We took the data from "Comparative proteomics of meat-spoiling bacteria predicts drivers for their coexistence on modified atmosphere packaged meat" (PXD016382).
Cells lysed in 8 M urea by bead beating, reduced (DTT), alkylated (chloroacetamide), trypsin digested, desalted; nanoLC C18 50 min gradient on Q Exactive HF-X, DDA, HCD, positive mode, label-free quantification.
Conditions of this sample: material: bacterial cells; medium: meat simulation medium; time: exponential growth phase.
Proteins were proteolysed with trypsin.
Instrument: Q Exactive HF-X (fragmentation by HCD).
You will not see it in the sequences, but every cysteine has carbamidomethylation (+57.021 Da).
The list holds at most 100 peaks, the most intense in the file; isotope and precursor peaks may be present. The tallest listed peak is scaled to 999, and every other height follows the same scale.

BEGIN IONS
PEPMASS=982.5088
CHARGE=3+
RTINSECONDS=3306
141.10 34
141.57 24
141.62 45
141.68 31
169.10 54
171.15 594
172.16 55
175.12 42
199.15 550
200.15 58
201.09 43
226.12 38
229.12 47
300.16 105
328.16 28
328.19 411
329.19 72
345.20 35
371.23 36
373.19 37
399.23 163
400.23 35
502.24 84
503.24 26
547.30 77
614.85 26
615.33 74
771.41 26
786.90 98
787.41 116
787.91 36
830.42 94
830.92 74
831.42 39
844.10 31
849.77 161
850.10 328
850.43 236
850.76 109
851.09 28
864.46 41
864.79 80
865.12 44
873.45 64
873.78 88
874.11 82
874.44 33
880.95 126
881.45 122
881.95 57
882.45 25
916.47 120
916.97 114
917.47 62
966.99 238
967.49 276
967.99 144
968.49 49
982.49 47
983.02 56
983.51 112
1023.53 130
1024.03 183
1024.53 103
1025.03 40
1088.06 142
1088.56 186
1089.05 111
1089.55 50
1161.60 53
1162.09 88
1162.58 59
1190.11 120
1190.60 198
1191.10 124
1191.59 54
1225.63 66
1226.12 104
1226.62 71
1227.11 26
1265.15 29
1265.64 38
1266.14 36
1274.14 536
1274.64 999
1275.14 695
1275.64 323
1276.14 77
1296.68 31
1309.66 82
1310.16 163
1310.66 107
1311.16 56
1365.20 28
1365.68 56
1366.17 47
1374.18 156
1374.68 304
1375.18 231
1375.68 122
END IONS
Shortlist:
#1 VVEAPAGFEITATSPSCPITAIADESRR	0.99
Modified residues: only the fixed ones; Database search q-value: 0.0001; From protein: GMP synthase [glutamine-hydrolyzing] (guaA, A0A1D2LS55); Residues: 136-163; Taxon: Brochothrix thermosphacta; Neutral mass: 2944.505 Da
What each peak is: 1274.64 -> y24++ M+1 | 1275.14 -> y24++ M+2 | 171.15 -> a2 | 199.15 -> b2 | 1274.14 -> y24++ | 328.19 -> b3 | 1275.64 -> y24++ M+3 | 1374.68 -> y26++ M+1 | 967.49 -> y18++ M+1 | 966.99 -> y18++ | 1375.18 -> y26++ M+2 | 1190.60 -> y22++ M+1 | 1088.56 -> y20++ M+1 | 1024.03 -> y19++ M+1 | 1310.16 -> y25++ M+1 | 399.23 -> b4 | 1374.18 -> y26++ | 967.99 -> y18++ M+2 | 1088.06 -> y20++ | 1023.53 -> y19++ | 880.95 -> y16++ | 1191.10 -> y22++ M+2 | 881.45 -> y16++ M+1 | 1375.68 -> y26++ M+3 | 1190.11 -> y22++ | 916.47 -> y17++ | 787.41 -> y14++ M+1 | 916.97 -> y17++ M+1 | 1089.05 -> y20++ M+2 | 1310.66 -> y25++ M+2 | 300.16 -> int(VEA) | 1226.12 -> y23++ M+1 | 1024.53 -> y19++ M+2 | 786.90 -> y14++ | 830.42 -> y15++ | 502.24 -> int(PAGFE) | 1309.66 -> y25++ | 547.30 -> y4 | 830.92 -> y15++ M+1 | 615.33 -> int(PAGFEI) | 329.19 -> b3 M+1 | 1226.62 -> y23++ M+2 | 1225.63 -> y23++ | 917.47 -> y17++ M+2 | 200.15 -> b2 M+1 | 881.95 -> y16++ M+2 | 1365.68 -> y26-NH3++ | 1311.16 -> y25++ M+3 | 172.16 -> a2 M+1 | 1191.59 -> y22++ M+3 | 169.10 -> int(AP) | 1089.55 -> y20++ M+3 | 968.49 -> y18++ M+3 | 229.12 -> int(VE) | 1366.17 -> y26-NH3++ M+1 | 201.09 -> int(EA) | 175.12 -> y1 | 1025.03 -> y19++ M+3 | 831.42 -> y15++ M+2 | 1265.64 -> y24-NH3++ | 226.12 -> int(PAG) | 373.19 -> int(PAGF) | 371.23 -> a4 | 787.91 -> y14++ M+2 | 1266.14 -> y24-NH3++ M+1 | 400.23 -> b4 M+1 | 141.10 -> int(AP-CO) | 1265.15 -> y24-H2O++ | 1227.11 -> y23++ M+3 | 503.24 -> int(PAGFE) M+1 | 614.85 -> y11++ | 771.41 -> b8 | 882.45 -> y16++ M+3